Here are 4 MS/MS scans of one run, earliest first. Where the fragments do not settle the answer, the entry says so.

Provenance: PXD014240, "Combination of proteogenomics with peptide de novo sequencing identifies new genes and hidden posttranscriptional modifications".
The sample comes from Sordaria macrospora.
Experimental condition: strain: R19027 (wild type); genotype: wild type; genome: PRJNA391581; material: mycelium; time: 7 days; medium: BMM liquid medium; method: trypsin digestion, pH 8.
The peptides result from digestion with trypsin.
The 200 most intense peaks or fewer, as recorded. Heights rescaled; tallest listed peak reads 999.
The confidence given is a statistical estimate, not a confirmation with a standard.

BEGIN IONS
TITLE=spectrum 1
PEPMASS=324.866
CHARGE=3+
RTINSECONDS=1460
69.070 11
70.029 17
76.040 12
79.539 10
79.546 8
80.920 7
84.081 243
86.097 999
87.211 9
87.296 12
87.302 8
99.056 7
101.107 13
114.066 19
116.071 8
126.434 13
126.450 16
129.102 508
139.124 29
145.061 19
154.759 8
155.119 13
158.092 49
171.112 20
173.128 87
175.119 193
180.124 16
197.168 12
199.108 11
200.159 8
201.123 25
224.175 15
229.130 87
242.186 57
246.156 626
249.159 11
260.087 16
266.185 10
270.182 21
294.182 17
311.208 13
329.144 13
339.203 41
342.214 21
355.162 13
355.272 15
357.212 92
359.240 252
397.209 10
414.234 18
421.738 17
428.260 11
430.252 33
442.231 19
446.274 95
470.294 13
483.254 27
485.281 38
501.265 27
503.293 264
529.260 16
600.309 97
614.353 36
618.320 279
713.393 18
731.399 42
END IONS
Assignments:
175.119  y1+ +R
246.156  y2+ +A
359.240  y3+ +L
180.124  y3++
446.274  y4+ +S
503.293  y5+ +G
618.320  y6+ +N[+0.9840]
731.399  y7+ +I
430.252  y8++ +K
242.186  b2+ +LK
355.272  b3+ +I
470.294  b4+ +N[+0.9840]
614.353  b6+ +GS
158.092  y1-NH3+
229.130  y2-NH3+
342.214  y3-NH3+
428.260  y4-H2O+
485.281  y5-H2O+
600.309  y6-H2O+
713.393  y7-H2O+
421.738  y8-NH3++
224.175  b2-H2O+
145.061  internal-GS
173.128  internal-SL-CO
201.123  internal-SL
260.087  internal-N[+0.9840]GS
357.212  internal-KIN[+0.9840]
414.234  internal-KIN[+0.9840]G
84.081  K-NH3 immonium
86.097  L/I immonium
101.107  K immonium
Putative peptide: LKIN[+0.9840]GSLAR - 99%
Monoisotopic mass: 971.5764 Da; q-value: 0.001; Taxon: Sordaria macrospora; Precursor neutral mass: 971.576 Da

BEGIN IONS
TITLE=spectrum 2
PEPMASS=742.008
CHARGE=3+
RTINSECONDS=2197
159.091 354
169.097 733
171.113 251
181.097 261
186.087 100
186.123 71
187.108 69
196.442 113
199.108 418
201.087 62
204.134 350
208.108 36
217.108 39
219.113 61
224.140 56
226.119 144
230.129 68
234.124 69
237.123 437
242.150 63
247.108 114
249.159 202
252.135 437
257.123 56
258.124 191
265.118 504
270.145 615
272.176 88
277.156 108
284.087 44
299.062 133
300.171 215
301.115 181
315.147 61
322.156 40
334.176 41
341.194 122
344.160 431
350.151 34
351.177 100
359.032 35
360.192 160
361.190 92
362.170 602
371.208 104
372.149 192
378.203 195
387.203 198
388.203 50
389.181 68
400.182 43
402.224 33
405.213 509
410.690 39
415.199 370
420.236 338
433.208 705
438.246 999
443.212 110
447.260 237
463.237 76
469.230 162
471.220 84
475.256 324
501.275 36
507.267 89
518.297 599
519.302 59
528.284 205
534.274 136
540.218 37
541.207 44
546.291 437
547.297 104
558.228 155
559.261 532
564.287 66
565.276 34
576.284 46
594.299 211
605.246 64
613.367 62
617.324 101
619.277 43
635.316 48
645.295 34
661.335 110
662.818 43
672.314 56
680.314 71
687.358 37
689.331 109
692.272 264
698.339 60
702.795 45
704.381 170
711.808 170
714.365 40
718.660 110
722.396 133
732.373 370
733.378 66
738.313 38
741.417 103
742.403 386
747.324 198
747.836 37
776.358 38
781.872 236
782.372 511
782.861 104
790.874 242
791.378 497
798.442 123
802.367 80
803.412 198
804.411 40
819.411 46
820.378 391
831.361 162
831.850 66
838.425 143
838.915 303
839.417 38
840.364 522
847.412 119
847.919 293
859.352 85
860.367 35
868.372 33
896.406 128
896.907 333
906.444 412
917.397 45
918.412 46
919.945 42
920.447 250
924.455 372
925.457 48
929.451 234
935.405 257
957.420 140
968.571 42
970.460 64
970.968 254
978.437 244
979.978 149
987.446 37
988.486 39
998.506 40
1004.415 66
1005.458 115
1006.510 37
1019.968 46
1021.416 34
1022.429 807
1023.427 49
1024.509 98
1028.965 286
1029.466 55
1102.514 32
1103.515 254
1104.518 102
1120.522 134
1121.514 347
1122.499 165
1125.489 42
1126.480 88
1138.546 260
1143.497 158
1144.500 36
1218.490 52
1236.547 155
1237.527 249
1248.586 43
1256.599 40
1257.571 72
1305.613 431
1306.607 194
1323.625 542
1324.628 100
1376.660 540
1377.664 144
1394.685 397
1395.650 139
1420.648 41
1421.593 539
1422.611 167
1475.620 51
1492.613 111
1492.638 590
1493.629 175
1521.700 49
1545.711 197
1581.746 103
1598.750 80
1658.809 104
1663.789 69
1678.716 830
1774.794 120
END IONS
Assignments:
204.134  y2+ +GK
341.194  y3+ +H
438.246  y4+ +P
605.246  y5+ +S[+79.9663]
692.272  y6+ +S
820.378  y7+ +K
410.690  y7++
935.405  y8+ +D
1022.429  y9+ +S
1121.514  y10+ +V
1421.593  y13+ +GQD
1492.638  y14+ +A
1678.716  y15+ +W
896.406  y16++ +I
169.097  b2+ +AP
270.145  b3+ +T
433.208  b4+ +Y
546.291  b5+ +I
732.373  b6+ +W
803.412  b7+ +A
988.486  b9+ +GQ
1103.515  b10+ +D
186.123  y2-H2O+
187.108  y2-NH3+
420.236  y4-H2O+
507.267  y5-H3PO4+
594.299  y6-H3PO4+
722.396  y7-H3PO4+
802.367  y7-H2O+
917.397  y8-H2O+
924.455  y9-H3PO4+
1004.415  y9-H2O+
1138.546  y11-H3PO4+
1323.625  y13-H3PO4+
702.795  y13-NH3++
1394.685  y14-H3PO4+
1475.620  y14-NH3+
738.313  y14-NH3++
790.874  y15-H3PO4++
831.361  y15-NH3++
1774.794  y16-NH3+
847.412  y16-H3PO4++
252.135  b3-H2O+
415.199  b4-H2O+
528.284  b5-H2O+
714.365  b6-H2O+
242.150  a3+
405.213  a4+
518.297  a5+
704.381  a6+
171.113  internal-PT-CO
181.097  internal-PT-H2O
186.087  internal-GQ
199.108  internal-PT
230.129  internal-WA-CO
237.123  internal-TY-CO
247.108  internal-TY-H2O
249.159  internal-YI-CO
257.123  internal-AGQ
258.124  internal-WA
265.118  internal-TY
272.176  internal-IW-CO
277.156  internal-YI
300.171  internal-IW
301.115  internal-GQD
315.147  internal-WAG
344.160  internal-PTY-H2O
360.192  internal-TYI-H2O
362.170  internal-PTY
371.208  internal-IWA
372.149  internal-AGQD
378.203  internal-TYI
400.182  internal-GQDV
463.237  internal-YIW
475.256  internal-PTYI
534.274  internal-YIWA
661.335  internal-PTYIW
159.091  W immonium
519.302  a5+ isotope
547.297  b5+ isotope
733.378  b6+ isotope
804.411  b7+ isotope
925.457  y9-H3PO4+ isotope
1023.427  y9+ isotope
1104.518  b10+ isotope
1324.628  y13-H3PO4+ isotope
1493.629  y14+ isotope
Putative peptide: APTYIWAGQDVSDKSS[+79.9663]PHGK - 85%; APTYIWAGQDVSDKS[+79.9663]SPHGK - 15%
Monoisotopic mass: 2222.9998 Da; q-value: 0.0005; Taxon: Sordaria macrospora; Precursor neutral mass: 2223.002 Da

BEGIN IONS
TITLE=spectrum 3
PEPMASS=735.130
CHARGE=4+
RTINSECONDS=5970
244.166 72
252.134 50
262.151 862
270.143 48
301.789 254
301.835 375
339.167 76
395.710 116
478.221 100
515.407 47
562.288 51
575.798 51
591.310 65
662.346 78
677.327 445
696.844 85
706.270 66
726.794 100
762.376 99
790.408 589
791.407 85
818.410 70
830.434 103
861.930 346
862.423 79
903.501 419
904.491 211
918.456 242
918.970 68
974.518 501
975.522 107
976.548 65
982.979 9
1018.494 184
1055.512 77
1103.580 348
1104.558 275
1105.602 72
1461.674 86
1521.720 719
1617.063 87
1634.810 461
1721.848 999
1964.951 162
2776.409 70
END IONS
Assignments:
262.151  y2+ +SR
478.221  y4+ +TD
591.310  y5+ +I
662.346  y6+ +A
830.434  y8+ +PA
696.844  y12++
1521.720  y13+ +E
1634.810  y14+ +L
1721.848  y15+ +S
562.288  b5+
677.327  b6+ +D
339.167  b6++
790.408  b7+ +L
395.710  b7++
903.501  b8+ +L
974.518  b9+ +A
1103.580  b10+ +E
791.407  b7+ isotope
975.522  b9+ isotope
Putative peptide: [+26.0157]-LGDLHDLLAEISLENERYPAAITDSR - 75%; something else - 25%
Precursor neutral mass: 2936.491 Da

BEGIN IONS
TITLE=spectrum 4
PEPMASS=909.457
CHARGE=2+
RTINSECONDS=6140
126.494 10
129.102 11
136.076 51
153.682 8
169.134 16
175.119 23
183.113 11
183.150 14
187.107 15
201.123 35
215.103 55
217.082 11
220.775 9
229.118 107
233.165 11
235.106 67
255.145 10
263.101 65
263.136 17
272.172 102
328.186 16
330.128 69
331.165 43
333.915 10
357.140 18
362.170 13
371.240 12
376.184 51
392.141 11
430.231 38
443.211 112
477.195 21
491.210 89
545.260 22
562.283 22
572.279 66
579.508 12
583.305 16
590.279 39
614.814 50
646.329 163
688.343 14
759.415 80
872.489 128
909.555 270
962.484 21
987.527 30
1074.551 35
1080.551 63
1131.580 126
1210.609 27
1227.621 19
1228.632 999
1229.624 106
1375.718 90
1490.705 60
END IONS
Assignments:
175.119  y1+ +R
272.172  y2+ +P
371.240  y3+ +V
646.329  y5+ +GW[+31.9898]
759.415  y6+ +L
872.489  y7+ +L
987.527  y8+ +D
1074.551  y9+ +S
1131.580  y10+ +G
1228.632  y11+ +P
614.814  y11++
1375.718  y12+ +F
688.343  y12++
1490.705  y13+ +D
229.118  b2+ +LD
328.186  b3+ +V
443.211  b4+ +D
590.279  b5+ +F
255.145  y2-NH3+
1210.609  y11-H2O+
572.279  b5-H2O+
201.123  a2+
562.283  a5+
187.107  internal-DV-CO
215.103  internal-DV
235.106  internal-DF-CO
263.101  internal-DF
330.128  internal-DVD
357.140  internal-PGSD
362.170  internal-VDF
477.195  internal-DVDF
583.305  internal-PGSDLL
Putative peptide: LDVDFPGSDLLGW[+31.9898]VPR - 90%
Monoisotopic mass: 1816.8996 Da; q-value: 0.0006; Taxon: Sordaria macrospora; Precursor neutral mass: 1816.899 Da